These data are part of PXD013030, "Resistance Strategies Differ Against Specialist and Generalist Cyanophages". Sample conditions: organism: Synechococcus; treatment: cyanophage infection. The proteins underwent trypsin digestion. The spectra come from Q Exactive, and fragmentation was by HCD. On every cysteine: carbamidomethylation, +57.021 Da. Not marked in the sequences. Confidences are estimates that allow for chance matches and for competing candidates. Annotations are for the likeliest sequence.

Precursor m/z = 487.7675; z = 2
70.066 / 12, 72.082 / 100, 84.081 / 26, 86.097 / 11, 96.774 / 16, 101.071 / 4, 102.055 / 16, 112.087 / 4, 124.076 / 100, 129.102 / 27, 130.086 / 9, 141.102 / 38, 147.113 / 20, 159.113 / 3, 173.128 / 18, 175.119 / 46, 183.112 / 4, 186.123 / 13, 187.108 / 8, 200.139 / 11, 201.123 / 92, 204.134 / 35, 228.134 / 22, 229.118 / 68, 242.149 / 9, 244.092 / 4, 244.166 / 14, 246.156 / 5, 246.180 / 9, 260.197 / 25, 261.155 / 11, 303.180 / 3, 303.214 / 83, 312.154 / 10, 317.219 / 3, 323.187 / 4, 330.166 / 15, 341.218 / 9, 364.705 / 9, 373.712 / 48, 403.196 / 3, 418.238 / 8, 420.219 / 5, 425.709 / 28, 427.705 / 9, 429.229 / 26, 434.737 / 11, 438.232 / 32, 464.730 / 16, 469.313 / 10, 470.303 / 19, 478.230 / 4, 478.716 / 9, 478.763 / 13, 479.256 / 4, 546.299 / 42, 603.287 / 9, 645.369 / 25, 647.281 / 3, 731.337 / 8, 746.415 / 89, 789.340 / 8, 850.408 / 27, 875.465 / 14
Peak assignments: 72.082 imm(V), 84.081 imm(K-NH3), 101.071 imm(Q), 102.055 imm(E), 112.087 imm(R-NH3), 175.119 y1, 200.139 int. VQ-CO, 201.123 a2, 228.134 int. VQ, 229.118 b2, 244.092 int. QD, 303.214 y2, 312.154 b3-H2O, 323.187 y5++, 330.166 b3, 364.705 y6-H2O++, 373.712 y6++, 418.238 y3, 429.229 b4, 438.232 y7++, 478.763 prec-H2O++, 479.256 prec-NH3++, 546.299 y4, 645.369 y5, 746.415 y6, 875.465 y7
Top hit: VETVQDKR
Match confidence: 99%
Calculated monoisotopic mass: 973.5193 Da | Share of listed intensity explained: 59% | Cleavages seen: 7 of 7 | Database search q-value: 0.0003 | Observed mass: 973.520 Da